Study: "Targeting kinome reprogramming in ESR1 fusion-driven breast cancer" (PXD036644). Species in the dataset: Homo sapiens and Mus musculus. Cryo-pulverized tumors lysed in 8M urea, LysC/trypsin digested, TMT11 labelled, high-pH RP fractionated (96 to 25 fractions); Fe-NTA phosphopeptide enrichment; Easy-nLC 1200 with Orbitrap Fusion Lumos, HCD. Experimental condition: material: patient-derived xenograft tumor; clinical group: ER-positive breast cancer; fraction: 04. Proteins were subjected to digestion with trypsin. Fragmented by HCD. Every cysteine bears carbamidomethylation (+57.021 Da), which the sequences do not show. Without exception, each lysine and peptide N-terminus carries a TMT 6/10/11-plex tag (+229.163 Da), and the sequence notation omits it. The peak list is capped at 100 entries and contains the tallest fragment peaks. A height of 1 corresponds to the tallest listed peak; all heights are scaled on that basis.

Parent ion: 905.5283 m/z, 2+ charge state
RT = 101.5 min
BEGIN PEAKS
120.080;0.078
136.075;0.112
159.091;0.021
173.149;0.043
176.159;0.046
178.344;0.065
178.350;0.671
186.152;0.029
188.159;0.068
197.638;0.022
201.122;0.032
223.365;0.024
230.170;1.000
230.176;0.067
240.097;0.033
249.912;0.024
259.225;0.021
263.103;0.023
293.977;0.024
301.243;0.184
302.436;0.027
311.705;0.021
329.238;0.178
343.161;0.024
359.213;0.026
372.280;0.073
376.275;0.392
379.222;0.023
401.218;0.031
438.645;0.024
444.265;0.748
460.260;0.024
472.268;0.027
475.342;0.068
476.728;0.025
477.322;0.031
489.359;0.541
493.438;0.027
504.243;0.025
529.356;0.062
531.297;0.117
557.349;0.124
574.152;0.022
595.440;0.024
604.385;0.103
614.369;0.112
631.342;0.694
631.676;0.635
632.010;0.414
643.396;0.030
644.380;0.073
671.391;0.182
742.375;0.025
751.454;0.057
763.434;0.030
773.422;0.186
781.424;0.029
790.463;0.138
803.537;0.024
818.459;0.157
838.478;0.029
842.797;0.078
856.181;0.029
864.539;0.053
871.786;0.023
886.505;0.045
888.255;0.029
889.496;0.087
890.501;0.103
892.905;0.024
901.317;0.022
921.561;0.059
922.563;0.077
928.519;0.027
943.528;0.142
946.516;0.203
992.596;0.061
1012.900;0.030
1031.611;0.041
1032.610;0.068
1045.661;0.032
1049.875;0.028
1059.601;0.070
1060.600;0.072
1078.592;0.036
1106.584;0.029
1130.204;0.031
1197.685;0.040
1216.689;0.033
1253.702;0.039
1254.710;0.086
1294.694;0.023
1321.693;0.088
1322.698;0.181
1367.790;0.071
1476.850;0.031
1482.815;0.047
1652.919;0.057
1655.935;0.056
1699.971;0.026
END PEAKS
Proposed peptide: VDLGGFAGLFDLK (prob. 99%)
Precursor mass error: -1.2 ppm
Matched intensity: 47%
Bond coverage: 12 of 12
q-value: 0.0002
Stretches of unproven order: none
Peak assignments: 230.170 (tag ion) | 444.265 (b2) | 489.359 (y2) | 376.275 (y1) | 946.516 (b8) | 301.243 (a1) | 671.391 (b5) | 329.238 (b1) | 818.459 (b6) | 790.463 (a6) | 557.349 (b3) | 614.369 (b4) | 604.385 (y3) | 1321.693 (b11) | 889.496 (b7) | 120.080 (immonium F) | 1060.600 (b9 13C) | 1059.601 (b9) | 529.356 (a3) | 992.596 (y7) | 921.561 (y6) | 751.454 (y4) | 864.539 (y5) | 1031.611 (a9) | 1253.702 (y10) | 643.396 (a5) | 343.161 (int(DLGG))